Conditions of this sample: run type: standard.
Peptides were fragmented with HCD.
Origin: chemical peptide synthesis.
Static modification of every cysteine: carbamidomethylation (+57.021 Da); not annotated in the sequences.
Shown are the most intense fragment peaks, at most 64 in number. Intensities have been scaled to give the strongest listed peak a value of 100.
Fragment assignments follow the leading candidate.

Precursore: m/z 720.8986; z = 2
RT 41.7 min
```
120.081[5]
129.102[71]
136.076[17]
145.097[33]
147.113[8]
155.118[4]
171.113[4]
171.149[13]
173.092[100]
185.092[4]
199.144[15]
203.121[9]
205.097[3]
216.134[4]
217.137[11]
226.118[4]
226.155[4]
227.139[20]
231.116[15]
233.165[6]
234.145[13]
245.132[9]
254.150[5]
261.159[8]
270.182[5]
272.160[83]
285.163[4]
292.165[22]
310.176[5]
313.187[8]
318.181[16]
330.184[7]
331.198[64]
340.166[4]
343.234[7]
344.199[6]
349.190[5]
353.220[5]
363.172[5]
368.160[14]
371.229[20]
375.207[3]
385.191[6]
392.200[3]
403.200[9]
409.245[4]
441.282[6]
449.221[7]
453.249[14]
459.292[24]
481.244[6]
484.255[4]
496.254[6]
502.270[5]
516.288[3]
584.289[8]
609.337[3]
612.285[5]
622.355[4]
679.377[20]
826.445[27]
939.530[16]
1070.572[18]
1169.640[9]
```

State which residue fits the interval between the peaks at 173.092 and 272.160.
The interval measures 99.068 and matches valine (V), residue mass 99.068.

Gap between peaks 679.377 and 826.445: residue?
The separation is 147.068, consistent with phenylalanine (F) at residue mass 147.068.

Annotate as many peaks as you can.
120.08 (immonium F), 129.10 (y1-H2O), 136.08 (immonium Y), 145.10 (a2), 147.11 (y1), 171.11 (internal AV), 171.15 (internal VV-CO), 173.09 (b2), 185.09 (internal PS), 199.14 (internal VV), 203.12 (internal VM-CO), 205.10 (internal FG), 216.13 (y2-H2O), 217.14 (internal ML-CO), 226.16 (internal KP), 231.12 (internal VM), 233.17 (internal LF-CO), 234.15 (y2), 245.13 (internal ML), 254.15 (b3-H2O), 261.16 (internal LF), 270.18 (internal AVV), 272.16 (b3), 292.17 (internal YK), 313.19 (y3-H2O), 318.18 (internal LFG), 330.18 (internal VVM), 331.20 (y3), 343.23 (a4), 344.20 (internal VML), 349.19 (internal GYK), 353.22 (b4-H2O), 368.16 (internal FGY), 371.23 (b4), 392.20 (internal MLF), 441.28 (y4-H2O), 449.22 (internal MLFG), 459.29 (y4), 481.24 (internal LFGY), 484.26 (b5-H2O), 496.25 (internal FGYK), 502.27 (b5), 622.36 (y5), 679.38 (y6), 826.45 (y7), 939.53 (y8), 1070.57 (y9), 1169.64 (y10)

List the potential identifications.
1. TAVVMLFGYKPSK (confidence 99%)